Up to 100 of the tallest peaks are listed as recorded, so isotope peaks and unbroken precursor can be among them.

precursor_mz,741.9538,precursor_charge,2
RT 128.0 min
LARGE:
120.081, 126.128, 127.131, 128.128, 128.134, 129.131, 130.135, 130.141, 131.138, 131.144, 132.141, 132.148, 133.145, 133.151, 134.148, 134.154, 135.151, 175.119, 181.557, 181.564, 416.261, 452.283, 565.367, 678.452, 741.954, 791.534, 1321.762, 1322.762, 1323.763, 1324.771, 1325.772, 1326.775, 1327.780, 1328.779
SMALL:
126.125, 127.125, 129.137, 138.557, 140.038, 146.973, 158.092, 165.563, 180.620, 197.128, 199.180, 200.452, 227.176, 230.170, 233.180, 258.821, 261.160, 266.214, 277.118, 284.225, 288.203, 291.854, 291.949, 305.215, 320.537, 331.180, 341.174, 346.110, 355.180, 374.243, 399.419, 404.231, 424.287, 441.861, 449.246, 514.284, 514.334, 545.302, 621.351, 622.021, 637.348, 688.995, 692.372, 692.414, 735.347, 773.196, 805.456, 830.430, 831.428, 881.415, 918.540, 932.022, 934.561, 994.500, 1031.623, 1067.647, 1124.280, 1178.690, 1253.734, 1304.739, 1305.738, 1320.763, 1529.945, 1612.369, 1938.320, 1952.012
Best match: [+304.2071]-FIIIFEQIR
Chance of being right: 99%
PTMs: a TMTpro tag on the N-terminus; Calculated mass: 1481.8931 Da; Matched intensity: 55%; Bonds covered: 8 of 8; Residues whose order the peaks leave open: none
Fragment ions:
175.119,y1+
288.203,y2+
416.261,y3+
545.302,y4+
692.372,y5+
805.456,y6+
918.540,y7+
1031.623,y8+
452.283,b1+
565.367,b2+
678.452,b3+
791.534,b4+
1067.647,b6+
158.092,y1-NH3+
424.287,a1+
741.954,prec++
374.243,int(IIF)
120.081,imm. F
305.215,intact tag
126.125,tag reporter
126.128,tag reporter
127.125,tag reporter
127.131,tag reporter
128.128,tag reporter
128.134,tag reporter
129.131,tag reporter
129.137,tag reporter
130.135,tag reporter
130.141,tag reporter
131.138,tag reporter
131.144,tag reporter
132.141,tag reporter
132.148,tag reporter
133.145,tag reporter
133.151,tag reporter
134.148,tag reporter
134.154,tag reporter
135.151,tag reporter

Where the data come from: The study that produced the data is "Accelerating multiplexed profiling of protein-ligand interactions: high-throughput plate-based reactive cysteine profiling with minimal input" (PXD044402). The analysed material came from Homo sapiens. Recorded for this sample: strain: HEK293T; material: cell lysate; extract: DBIA-labelled cysteine peptides, streptavidin enrichment. The proteins had been digested by trypsin. Mass spectrometer: Orbitrap Eclipse. Fragmentation method: HCD.